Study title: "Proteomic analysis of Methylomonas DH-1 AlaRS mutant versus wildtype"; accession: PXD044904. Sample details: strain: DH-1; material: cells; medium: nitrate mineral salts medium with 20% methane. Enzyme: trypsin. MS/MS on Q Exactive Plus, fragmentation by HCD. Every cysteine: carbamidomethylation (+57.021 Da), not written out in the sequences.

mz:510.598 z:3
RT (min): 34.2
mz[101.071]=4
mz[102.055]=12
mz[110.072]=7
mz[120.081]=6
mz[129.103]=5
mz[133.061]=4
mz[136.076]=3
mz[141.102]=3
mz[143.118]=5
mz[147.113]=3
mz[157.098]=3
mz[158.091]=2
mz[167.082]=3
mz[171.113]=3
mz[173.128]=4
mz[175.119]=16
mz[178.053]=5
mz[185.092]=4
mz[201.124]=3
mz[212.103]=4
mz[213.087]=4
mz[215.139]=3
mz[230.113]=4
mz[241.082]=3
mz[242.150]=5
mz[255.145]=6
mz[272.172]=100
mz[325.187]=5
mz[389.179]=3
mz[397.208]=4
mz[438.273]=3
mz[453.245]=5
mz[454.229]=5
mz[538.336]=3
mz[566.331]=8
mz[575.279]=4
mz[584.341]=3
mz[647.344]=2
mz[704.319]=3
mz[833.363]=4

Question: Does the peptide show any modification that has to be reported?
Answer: No, there is none to report.

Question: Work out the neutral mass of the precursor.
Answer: 1528.772 Da, found by subtracting 1.00728 from the m/z and multiplying the difference by 3.

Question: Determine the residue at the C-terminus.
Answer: Arginine, symbol R.

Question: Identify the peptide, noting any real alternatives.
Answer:
1) QTLAGLIEETSDPR (confidence 99%)

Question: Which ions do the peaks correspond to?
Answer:
ion	m/z
a1	101.071
immonium E	102.055
internal GL-CO	143.118
y1-NH3	158.091
internal GL	171.113
y1	175.119
b2-H2O	212.103
b2-NH3	213.087
internal TL	215.139
b2	230.113
internal LAG	242.150
y2-NH3	255.145
y2	272.172
b3-H2O	325.187
b4-NH3	397.208
b5-H2O	453.245
b5-NH3	454.229
b6-H2O	566.331
y5	575.279
b6	584.341
y6	704.319
y7	833.363

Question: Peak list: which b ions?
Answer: b2 and b6.

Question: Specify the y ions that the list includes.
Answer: y1, y2, y5, y6 and y7.